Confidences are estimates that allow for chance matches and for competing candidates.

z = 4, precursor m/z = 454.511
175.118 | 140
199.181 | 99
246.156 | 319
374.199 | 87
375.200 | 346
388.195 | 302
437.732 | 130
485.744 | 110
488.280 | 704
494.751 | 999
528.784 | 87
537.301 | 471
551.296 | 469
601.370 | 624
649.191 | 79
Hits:
1. HSEKVH[Carbamidomethyl]VNLLLIEAR	20%
2. H[Carbamidomethyl]SEKVHVNLLLIEAR	20%
3. HSEK[Carbamidomethyl]VHVNLLLIEAR	10%
4. [Carbamidomethyl]-HSEKVHVNLLLIEAR	10%
The doubt is over which residue is modified.
Assigned peaks (top candidate): 175.118 is y1; 246.156 is y2; 375.200 is y3; 488.280 is y4; 601.370 is y5; 388.195 is b6²⁺; 437.732 is b7²⁺; 494.751 is b8²⁺; 551.296 is b9²⁺; 485.744 is b8-H2O²⁺

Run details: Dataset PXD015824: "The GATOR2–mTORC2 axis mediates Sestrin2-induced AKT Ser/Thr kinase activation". In terms of species, the sample is from Homo sapiens. Protease used: trypsin. Which instrument and fragmentation? Orbitrap Fusion and HCD.